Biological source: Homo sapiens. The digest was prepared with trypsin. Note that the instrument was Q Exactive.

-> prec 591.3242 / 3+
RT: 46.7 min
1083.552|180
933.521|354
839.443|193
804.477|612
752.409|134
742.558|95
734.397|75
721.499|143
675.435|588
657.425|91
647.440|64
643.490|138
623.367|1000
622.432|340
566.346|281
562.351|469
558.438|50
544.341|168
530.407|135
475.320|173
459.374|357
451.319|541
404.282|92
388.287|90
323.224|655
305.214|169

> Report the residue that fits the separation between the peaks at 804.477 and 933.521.
The observed gap, 129.044, agrees with the residue mass of glutamate (E), 129.043.

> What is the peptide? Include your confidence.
{"(+304.21)-VASLEESEGN(+0.98)K(+304.21)": "confident, 99%"}

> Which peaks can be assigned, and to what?
451.319 (y1); 566.346 (y2); 623.367 (y3); 752.409 (y4); 839.443 (y5); 404.282 (b1); 475.320 (b2); 562.351 (b3); 675.435 (b4); 804.477 (b5); 933.521 (b6); 734.397 (y4-H2O); 544.341 (b3-H2O); 657.425 (b4-H2O); 647.440 (a4); 305.214 (intact tag)

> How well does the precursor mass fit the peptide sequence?
theoretical_mz=591.3238; error=+0.6 ppm.